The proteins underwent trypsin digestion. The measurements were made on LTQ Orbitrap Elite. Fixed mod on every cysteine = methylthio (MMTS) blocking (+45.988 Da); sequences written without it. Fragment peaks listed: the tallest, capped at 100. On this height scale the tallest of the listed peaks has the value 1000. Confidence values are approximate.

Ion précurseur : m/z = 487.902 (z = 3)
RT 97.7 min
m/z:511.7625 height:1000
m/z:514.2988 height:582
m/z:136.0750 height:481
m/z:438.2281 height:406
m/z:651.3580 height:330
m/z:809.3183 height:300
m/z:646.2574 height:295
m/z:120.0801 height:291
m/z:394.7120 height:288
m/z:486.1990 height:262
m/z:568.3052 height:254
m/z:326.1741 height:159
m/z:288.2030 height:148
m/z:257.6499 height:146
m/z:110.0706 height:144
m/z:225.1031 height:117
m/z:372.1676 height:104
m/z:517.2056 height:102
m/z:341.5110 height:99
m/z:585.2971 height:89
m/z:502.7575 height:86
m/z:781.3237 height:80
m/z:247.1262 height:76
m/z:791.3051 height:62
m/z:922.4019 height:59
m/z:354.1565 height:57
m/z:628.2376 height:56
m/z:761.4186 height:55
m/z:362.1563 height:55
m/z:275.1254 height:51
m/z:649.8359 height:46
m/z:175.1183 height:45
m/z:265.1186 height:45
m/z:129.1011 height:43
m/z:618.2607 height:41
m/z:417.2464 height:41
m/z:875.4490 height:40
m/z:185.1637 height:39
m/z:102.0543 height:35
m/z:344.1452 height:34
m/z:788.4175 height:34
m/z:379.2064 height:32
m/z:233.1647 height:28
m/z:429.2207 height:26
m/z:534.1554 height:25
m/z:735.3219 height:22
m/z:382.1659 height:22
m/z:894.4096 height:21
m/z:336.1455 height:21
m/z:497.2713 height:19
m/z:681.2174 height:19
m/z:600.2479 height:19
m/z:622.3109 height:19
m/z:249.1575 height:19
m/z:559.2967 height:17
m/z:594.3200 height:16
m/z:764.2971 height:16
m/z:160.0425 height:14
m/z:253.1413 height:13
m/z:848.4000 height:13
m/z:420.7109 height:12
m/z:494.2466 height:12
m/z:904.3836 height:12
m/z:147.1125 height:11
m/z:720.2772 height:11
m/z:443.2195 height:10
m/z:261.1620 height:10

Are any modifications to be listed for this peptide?
No, nothing to report.

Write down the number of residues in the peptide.
Peptide length = 11 residues.

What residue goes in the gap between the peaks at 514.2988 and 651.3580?
Peak-to-peak difference 137.0592; matches histidine (H), residue mass 137.0589.

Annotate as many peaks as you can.
175.1183 y1 +R | 288.2030 y2 +L | 417.2464 y3 +E | 514.2988 y4 +P | 257.6499 y4^2 | 651.3580 y5 +H | 788.4175 y6 +H | 394.7120 y6^2 | 875.4490 y7 +S | 438.2281 y7^2 | 511.7625 y8^2 +F | 341.5110 y8^3 | 585.2971 y9^2 +F | 497.2713 y4-NH3 | 429.2207 y7-H2O^2 | 502.7575 y8-H2O^2 | 102.0543 a1 | 265.1186 a2 | 275.1254 int. HH | 344.1452 int. SHH-H2O | 354.1565 int. FSH-H2O | 362.1563 int. SHH | 372.1676 int. FSH | 110.0706 immonium H | 120.0801 immonium F | 136.0750 immonium Y

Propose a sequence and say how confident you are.
EYFFSHHPELR
Confidence in the match: 99%